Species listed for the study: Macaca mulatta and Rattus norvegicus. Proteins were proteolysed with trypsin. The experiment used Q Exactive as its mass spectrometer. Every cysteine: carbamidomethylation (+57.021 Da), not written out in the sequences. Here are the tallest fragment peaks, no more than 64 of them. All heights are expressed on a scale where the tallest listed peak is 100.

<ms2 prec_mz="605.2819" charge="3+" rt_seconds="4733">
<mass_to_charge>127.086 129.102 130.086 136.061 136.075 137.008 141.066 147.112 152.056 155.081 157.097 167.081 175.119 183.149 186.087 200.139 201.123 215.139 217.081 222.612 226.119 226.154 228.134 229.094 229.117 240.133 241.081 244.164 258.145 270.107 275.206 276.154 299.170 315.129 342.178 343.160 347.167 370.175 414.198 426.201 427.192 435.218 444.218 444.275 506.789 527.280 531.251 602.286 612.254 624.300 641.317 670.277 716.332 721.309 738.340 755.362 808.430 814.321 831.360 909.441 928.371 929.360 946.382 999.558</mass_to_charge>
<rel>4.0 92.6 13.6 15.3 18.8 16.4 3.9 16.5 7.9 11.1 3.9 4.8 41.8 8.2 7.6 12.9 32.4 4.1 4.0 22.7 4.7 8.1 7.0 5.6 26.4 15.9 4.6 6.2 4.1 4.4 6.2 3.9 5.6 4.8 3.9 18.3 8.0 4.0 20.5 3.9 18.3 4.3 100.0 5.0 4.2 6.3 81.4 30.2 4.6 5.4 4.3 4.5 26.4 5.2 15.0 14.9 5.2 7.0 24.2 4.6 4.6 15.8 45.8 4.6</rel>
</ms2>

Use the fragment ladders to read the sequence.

A neutral mass of 1812.824 Da follows from the precursor at m/z 605.2819 with charge 3+.

The y-ion series, read from the C-terminus, with a start of 19.018 (water plus a proton):
y1 175.119: +156.101 = R
y3 347.167: +172.048 = possibly D + G (order not shown)
y4 444.218: +97.051 = P
y5 531.251: +87.033 = S
y6 602.286: +71.035 = A
y7 716.332: +114.046 = N
y8 831.360: +115.028 = D
y9 946.382: +115.022 = D
What remains between the final y ion and the whole peptide (MH+)? 867.45 = an open gap

We read the b series from the N-terminus, starting from a proton (1.007):
b2 229.117: +228.110 = possibly D + L/I, or E + V, or M + P (order not shown)
b3 343.160: +114.043 = N
b4 414.198: +71.038 = A
b5 527.280: +113.082 = L/I
b6 641.317: +114.037 = N
b7 755.362: +114.045 = N

Across the two ladders, b 755.362 to the complement of y 946.382: 113.09 = L/I

Combined: [gap 228.110]NALNNLDDNASP[gap 172.048]R. These steps give only the mass of each gap. Mass does not tell L from I, so L stands for either.

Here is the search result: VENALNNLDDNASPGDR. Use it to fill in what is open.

228.110 = VE (calculated 228.111)
172.048 = GD (calculated 172.048)
Calculated mass 1812.824 Da; observed 1812.824 Da.

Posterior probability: 99%
Annotated peaks: 127.086 internal PG-CO, 155.081 internal PG, 175.119 y1+, 186.087 internal NA, 200.139 internal LN-CO, 201.123 a2+, 222.612 y4++, 228.134 internal LN, 229.094 internal NN, 229.117 b2+, 270.107 internal PGD, 299.170 internal NAL, 315.129 internal ENA, 342.178 internal LNN, 343.160 b3+, 347.167 y3+, 414.198 b4+, 426.201 y4-H2O+, 427.192 y4-NH3+, 444.218 y4+, 527.280 b5+, 531.251 y5+, 602.286 y6+, 624.300 b6-NH3+, 641.317 b6+, 716.332 y7+, 738.340 b7-NH3+, 755.362 b7+, 814.321 y8-NH3+, 831.360 y8+, 928.371 y9-H2O+, 929.360 y9-NH3+, 946.382 y9+